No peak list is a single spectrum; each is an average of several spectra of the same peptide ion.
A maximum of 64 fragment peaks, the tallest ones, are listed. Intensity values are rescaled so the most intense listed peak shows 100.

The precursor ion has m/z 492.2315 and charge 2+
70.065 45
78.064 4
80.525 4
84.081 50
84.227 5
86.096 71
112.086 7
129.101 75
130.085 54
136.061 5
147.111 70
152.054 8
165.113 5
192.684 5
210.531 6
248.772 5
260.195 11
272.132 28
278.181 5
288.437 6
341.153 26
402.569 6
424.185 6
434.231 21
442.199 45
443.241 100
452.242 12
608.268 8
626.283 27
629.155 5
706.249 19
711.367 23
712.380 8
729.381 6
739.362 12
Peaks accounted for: [(147.11, "y1"), (260.20, "y2"), (272.13, "b2"), (129.10, "y1-H2O"), (130.09, "y1-NH3"), (729.38, "y7-H3PO4"), (341.15, "b3-H3PO4"), (442.20, "b4-H3PO4"), (626.28, "b6-H3PO4"), (706.25, "b6-H2O"), (739.36, "b7-H3PO4"), (443.24, "parent-H3PO4++"), (70.07, "immonium P"), (84.08, "immonium K-NH3"), (86.10, "immonium L/I"), (112.09, "immonium R-NH3")]
Proposed sequence: RDS[Phospho]TPSLK
P(correct): 0.50
Other candidates: RDST[Phospho]PSLK (0.45)
Localization is not certain.
Protein: Low density lipoprotein receptor adapter protein 1 (Ldlrap1, Q8C142) | Location: 196-203

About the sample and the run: The sample was prepared from Mus musculus. Spectra were acquired by HCD fragmentation.